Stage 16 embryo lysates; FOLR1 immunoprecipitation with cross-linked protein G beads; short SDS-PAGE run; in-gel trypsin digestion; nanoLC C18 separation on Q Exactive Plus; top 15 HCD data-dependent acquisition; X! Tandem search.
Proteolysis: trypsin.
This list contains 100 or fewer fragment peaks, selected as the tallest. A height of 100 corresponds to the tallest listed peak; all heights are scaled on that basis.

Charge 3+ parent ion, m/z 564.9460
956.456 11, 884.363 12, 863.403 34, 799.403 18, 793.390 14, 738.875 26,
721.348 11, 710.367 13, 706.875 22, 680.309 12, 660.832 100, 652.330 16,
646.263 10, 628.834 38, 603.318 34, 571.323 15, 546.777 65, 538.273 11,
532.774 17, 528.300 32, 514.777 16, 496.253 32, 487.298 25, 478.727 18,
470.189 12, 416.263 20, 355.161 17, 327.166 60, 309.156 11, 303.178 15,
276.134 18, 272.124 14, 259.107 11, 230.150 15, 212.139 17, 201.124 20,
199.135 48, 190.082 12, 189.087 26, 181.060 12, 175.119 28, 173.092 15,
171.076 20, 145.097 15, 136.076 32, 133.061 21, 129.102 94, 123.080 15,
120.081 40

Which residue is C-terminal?
R, arginine.

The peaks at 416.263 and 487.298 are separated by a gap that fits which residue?
Observed difference: 71.035. Matching residue: alanine (A). Residue mass: 71.037.

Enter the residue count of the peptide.
Residue count: 15.

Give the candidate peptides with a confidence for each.
ESGVDLTKDNM[Oxidation]ALQR
ID confidence: very strong, 99%

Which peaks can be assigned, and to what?
y1	175.119
y2	303.178
y3	416.263
y4	487.298
y7	863.403
y8^2+	496.253
y9^2+	546.777
y10^2+	603.318
y11^2+	660.832
y12^2+	710.367
y13^2+	738.875
y5-NH3^2+	309.156
y7-CH4SO	799.403
y9-CH4SO^2+	514.777
y10-CH4SO^2+	571.323
y11-CH4SO^2+	628.834
y13-CH4SO^2+	706.875
b4-H2O	355.161
b5-H2O	470.189
a2	189.087
int TK-H2O	212.139
int TK	230.150
int GVD	272.124

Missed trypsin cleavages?
The count is 1, after K8.

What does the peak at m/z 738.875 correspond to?
It is y13^2+ at m/z 738.875: the last 13 residues (GVDLTKDNMALQR), charge 2+.

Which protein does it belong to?
Stress-70 protein, mitochondrial (hspa9.S, Q7ZX34), residues 287 to 301 (shared; other genes: 2).